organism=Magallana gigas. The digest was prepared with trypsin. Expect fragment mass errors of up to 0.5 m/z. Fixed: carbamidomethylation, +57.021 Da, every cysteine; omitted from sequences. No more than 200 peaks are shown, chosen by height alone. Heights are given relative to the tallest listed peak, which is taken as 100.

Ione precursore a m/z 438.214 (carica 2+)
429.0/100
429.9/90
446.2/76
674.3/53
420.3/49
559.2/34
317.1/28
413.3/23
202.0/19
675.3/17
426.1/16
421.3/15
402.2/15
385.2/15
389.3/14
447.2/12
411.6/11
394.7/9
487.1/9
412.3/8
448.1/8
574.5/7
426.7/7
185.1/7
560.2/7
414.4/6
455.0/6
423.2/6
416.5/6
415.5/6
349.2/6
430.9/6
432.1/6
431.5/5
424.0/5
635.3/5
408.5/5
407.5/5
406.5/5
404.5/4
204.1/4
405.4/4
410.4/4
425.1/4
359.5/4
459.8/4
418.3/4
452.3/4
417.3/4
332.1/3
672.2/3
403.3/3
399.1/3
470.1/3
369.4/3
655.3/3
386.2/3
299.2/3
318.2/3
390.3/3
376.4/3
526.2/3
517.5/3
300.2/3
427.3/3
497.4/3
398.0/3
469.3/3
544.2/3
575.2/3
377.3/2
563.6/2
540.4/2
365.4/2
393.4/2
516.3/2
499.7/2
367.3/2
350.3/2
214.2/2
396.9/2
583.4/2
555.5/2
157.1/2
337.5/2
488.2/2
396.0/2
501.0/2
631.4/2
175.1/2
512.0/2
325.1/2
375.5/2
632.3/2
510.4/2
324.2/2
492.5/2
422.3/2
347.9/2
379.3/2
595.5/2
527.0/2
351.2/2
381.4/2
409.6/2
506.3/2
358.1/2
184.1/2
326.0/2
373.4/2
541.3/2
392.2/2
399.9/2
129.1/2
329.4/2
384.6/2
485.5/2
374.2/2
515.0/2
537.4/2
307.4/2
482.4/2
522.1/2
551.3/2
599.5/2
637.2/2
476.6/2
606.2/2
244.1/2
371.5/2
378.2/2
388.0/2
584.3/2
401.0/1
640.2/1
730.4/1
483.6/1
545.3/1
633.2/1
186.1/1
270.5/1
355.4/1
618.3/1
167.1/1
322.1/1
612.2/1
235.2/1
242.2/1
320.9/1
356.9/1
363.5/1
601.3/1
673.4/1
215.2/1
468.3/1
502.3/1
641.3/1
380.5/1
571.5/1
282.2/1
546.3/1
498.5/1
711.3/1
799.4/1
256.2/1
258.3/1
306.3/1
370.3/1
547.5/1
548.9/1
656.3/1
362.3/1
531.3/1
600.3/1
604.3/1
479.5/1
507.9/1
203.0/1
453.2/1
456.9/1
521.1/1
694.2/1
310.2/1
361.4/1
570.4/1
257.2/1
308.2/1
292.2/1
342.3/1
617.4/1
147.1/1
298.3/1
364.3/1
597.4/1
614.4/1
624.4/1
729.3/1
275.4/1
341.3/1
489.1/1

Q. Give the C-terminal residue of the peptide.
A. It is lysine (K).

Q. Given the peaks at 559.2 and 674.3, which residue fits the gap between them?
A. Observed 115.1, residue mass 115.0, matched to aspartate (D).

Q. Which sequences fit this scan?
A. SNDLGGGAGK - near certain, 99%

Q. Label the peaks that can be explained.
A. 185.1 -> b2-NH3+, 202.0 -> b2+, 204.1 -> y2+, 317.1 -> b3+, 332.1 -> y4+, 389.3 -> y5+, 390.3 -> y5+ iso1, 394.7 -> y9++, 402.2 -> a4+, 413.3 -> b4-NH3+, 414.4 -> b4-NH3+ iso1, 429.0 -> precursor-H2O++, 446.2 -> y6+, 447.2 -> y6+ iso1, 470.1 -> b5-NH3+, 487.1 -> b5+, 488.2 -> b5+ iso1, 526.2 -> b6-H2O+, 544.2 -> b6+, 559.2 -> y7+, 560.2 -> y7+ iso1, 672.2 -> b8+, 673.4 -> b8+ iso1, 674.3 -> y8+, 675.3 -> y8+ iso1

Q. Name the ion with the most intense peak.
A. The peak at m/z 429.0 comes from precursor-H2O++, that is, the whole peptide after loss of water.

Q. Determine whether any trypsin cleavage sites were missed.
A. None.

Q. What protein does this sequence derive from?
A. ATP synthase F1 subunit epsilon (A0A8W8NQN2), residues 24 to 33; the same sequence is also encoded elsewhere (other genes: 2).